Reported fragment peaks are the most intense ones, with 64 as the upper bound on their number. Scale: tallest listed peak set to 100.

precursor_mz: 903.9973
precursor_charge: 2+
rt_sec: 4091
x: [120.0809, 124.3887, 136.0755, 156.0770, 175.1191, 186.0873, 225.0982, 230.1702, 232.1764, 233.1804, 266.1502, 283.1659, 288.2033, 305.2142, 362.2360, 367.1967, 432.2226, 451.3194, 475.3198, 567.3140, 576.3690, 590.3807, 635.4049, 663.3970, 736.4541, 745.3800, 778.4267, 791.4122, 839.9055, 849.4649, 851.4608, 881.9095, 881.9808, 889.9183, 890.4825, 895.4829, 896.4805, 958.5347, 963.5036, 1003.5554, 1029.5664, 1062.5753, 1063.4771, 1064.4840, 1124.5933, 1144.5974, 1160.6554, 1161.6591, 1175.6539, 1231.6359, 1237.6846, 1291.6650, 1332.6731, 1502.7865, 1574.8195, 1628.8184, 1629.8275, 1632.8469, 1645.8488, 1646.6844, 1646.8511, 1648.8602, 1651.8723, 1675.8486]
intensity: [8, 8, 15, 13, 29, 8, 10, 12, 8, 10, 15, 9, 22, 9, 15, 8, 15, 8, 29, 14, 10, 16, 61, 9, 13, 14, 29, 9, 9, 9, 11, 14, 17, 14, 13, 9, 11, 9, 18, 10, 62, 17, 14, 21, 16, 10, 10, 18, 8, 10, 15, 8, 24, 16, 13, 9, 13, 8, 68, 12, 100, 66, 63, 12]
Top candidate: [+304.2071]-GITSDANVLTNELR
Reliability: 0.99
Mods: a TMTpro tag on the N-terminus
Molecular formula: C70[13C]7H132N20[15N]2O27
Precursor mass error: -0.4 ppm
Share of listed intensity explained: 33%
Cleavages seen: 11 of 13
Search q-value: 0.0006
Source protein: Proteasome subunit alpha type-4 (Psma4, Q9R1P0)
Protein's organism: Mus musculus
Measured neutral mass: 1805.980 Da
Order taken from the database: T10-E12
Marked peaks: y9 1029.5664; a4 635.4049; b2 475.3198; b5 778.4267; y1 175.1191; y12 1332.6731; y2 288.2033; b7 963.5036; b8 1062.5753; b1 362.2360; b3 576.3690; y11 1231.6359; y10 1144.5974; b4 663.3970; y8 958.5347; whole tag 305.2142; precursor-NH3^2+ 895.4829; b6 849.4649; b9 1175.6539

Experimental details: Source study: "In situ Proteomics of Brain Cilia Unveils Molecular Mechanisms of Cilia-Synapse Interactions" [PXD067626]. Sample origin: Mus musculus. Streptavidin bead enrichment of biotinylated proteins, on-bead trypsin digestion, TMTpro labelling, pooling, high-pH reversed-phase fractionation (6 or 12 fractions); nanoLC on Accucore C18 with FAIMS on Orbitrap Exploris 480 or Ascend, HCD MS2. Experimental condition: extract: streptavidin-enriched biotinylated proteins; fraction: fraction 4. Protein digestion was performed with trypsin. Fragmentation mode: HCD.